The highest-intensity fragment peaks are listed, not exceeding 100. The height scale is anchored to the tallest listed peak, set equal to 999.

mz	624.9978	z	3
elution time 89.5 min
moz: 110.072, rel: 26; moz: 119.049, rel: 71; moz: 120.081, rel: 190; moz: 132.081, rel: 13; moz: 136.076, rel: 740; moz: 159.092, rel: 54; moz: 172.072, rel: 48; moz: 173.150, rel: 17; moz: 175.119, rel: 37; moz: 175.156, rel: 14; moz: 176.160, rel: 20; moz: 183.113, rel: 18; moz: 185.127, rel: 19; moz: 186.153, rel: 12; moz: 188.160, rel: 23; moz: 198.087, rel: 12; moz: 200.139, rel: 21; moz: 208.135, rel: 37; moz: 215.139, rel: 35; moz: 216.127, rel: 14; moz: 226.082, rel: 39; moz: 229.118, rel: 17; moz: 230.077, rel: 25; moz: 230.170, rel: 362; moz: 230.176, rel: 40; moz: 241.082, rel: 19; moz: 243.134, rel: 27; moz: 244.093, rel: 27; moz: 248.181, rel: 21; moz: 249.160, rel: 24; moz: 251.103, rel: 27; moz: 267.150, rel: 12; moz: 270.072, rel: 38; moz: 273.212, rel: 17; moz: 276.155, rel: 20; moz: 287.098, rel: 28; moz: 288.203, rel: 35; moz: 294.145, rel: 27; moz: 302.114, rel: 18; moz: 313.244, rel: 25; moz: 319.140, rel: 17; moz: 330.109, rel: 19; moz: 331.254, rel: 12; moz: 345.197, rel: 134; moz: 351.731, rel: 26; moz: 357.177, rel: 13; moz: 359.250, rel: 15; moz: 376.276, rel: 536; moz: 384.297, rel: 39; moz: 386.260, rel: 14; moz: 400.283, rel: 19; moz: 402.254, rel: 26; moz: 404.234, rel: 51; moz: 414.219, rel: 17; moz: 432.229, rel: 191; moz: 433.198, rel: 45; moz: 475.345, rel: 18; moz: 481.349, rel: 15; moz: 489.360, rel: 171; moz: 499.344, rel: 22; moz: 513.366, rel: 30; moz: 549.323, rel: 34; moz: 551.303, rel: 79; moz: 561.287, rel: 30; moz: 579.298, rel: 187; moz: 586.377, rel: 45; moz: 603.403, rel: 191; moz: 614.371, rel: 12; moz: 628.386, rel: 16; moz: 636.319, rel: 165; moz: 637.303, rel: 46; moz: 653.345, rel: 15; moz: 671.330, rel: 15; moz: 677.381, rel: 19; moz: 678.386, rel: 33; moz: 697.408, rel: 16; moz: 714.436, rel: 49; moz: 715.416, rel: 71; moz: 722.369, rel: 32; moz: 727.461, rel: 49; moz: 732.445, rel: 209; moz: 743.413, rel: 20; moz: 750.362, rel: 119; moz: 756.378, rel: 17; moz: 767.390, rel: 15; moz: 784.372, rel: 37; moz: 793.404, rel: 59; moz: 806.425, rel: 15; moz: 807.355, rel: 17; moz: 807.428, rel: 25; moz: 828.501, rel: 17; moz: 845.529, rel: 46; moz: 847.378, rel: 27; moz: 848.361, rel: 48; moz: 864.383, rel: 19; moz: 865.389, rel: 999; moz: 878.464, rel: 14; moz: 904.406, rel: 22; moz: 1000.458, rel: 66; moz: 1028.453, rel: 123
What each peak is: 120.081: imm F, 136.076: imm Y, 172.072: internal GN, 215.139: internal IE-CO, 226.082: internal EN-H2O, 230.077: internal ND, 230.170: whole tag, 243.134: internal IE, 244.093: internal EN, 287.098: internal GND, 319.140: internal FGN, 345.197: b1, 357.177: internal IEN, 359.250: y1-NH3, 376.276: y1, 404.234: a2, 414.219: b2-H2O, 432.229: b2, 489.360: y2, 551.303: a3, 561.287: b3-H2O, 579.298: b3, 586.377: y3-NH3, 603.403: y3, 636.319: b4, 714.436: y4-H2O, 715.416: y4-NH3, 722.369: a5, 732.445: y4, 750.362: b5, 756.378: y11-NH3++, 828.501: y5-NH3, 845.529: y5, 847.378: b6-H2O, 848.361: b6-NH3, 865.389: b6, 1000.458: a7, 1028.453: b7
Sequence: (+229.16)-DSFGNDYIENLK(+229.16) (high, 99%)
PTMs: a TMT 6/10/11-plex tag on the N-terminus and a TMT 6/10/11-plex tag on K12 | Error: +2.4 ppm | Share of listed intensity explained: 77% | Measured neutral mass: 1871.972 Da | Order not fixed by the main ion series: none

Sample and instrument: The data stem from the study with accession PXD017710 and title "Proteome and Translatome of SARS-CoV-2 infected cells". Taxonomy: Homo sapiens. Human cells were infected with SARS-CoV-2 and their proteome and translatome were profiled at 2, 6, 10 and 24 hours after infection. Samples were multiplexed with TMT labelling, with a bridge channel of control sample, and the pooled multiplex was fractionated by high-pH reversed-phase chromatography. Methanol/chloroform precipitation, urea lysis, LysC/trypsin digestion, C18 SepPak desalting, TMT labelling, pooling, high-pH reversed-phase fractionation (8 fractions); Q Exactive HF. Conditions of this sample: run type: fraction series; material: cells; fraction: 3. enzyme=trypsin. Run on Q Exactive HF, fragmented with HCD.